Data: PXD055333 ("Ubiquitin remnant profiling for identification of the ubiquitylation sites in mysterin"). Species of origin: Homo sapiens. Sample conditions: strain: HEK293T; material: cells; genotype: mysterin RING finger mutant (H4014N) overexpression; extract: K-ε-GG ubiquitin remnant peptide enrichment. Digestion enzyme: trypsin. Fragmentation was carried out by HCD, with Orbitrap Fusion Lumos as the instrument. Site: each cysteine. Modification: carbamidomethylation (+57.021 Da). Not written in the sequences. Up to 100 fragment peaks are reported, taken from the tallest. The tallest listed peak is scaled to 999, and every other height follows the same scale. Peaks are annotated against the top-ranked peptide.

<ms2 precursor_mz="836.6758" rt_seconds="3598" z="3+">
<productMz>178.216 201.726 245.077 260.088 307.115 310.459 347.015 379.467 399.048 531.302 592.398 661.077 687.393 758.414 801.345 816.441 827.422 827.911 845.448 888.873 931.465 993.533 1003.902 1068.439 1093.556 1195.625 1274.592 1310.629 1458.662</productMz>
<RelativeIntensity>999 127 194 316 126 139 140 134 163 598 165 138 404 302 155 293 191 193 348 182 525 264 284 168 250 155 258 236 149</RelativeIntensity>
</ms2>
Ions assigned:
| m/z | ion |
|---|---|
| 531.302 | y_4 |
| 931.465 | y_8 |
| 687.393 | y_6 |
| 260.088 | b_3 |
| 816.441 | y_7 |
| 1003.902 | y_17++ |
| 1274.592 | y_11 |
| 888.873 | y_15++ |
| 1068.439 | y_18++ |
Peptide candidates:
* DGSLEDDEDEEDDLDEGVGGK[+114.0429]R 90%
Modifications: a diglycine remnant of ubiquitin on K21
Molecular formula: C97H150N28O50
Intensity explained: 40%
Protein: General transcription factor 3C polypeptide 1 (GTF3C1, Q12789)
Protein's organism: Homo sapiens
Observed mass: 2507.006 Da
Residues whose order the peaks leave open: D1-S3, E8-E11, D12-L14, G17-V18, G19-R22